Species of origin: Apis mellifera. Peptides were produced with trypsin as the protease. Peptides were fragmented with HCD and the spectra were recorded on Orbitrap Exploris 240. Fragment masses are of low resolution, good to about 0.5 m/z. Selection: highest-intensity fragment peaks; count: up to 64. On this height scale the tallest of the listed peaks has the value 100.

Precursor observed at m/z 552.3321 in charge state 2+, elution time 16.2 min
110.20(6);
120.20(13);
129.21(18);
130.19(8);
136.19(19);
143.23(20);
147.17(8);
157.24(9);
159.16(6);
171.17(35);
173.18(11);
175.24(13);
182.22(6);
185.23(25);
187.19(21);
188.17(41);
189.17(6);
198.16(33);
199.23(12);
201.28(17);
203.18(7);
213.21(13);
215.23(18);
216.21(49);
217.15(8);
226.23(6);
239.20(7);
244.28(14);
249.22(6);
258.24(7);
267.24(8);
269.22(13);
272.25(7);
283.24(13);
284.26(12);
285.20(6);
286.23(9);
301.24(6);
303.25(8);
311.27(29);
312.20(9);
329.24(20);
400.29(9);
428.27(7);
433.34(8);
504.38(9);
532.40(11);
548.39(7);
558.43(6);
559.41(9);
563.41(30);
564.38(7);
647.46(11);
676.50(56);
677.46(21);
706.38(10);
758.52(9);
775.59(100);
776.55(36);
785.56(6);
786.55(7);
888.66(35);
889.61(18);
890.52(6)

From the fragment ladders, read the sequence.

The precursor is at m/z 552.3321, its charge is 2+, and its neutral mass is 1102.650 Da.

The y ions, taken from the C-terminus, build up from water plus a proton (19.018):
y1 147.17: +128.15 = K/Q
y2 244.28: +97.11 = P
y3 400.29: +156.01 = R
y4 563.41: +163.12 = Y
y5 676.50: +113.09 = L/I
y6 775.59: +99.09 = V
y7 888.66: +113.07 = L/I
Final y -> MH+: 215.00 = possibly K/Q + S, or N + T

b ladder, read from the N-terminal end, beginning with a proton (1.007):
b2 216.21: +215.20 = possibly K/Q + S, or N + T
b3 329.24: +113.03 = L/I
b4 428.27: +99.03 = V

That gives (215.20 Da)LVLYRP(K/Q); these steps do not settle the rest. Any L could be I.

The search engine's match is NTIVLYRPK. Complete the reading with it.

215.20 = NT (calculated 215.091)
Whole peptide: calculated 1102.650 Da, measured 1102.650.

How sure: 99%
Peak identities: y6 at 775.59, y5 at 676.50, b2 at 216.21, a2 at 188.17, y6 isotope at 776.55, y7 at 888.66, b2-H2O at 198.16, y4 at 563.41, b3-H2O at 311.27, y5 isotope at 677.46, b3 at 329.24, immonium Y at 136.19, y1-H2O at 129.21, y7 isotope at 889.61, y2 at 244.28, y3 at 400.29, y6-NH3 at 758.52, y1 at 147.17, b4 at 428.27, y4 isotope at 564.38, y2-H2O at 226.23, a3 at 301.24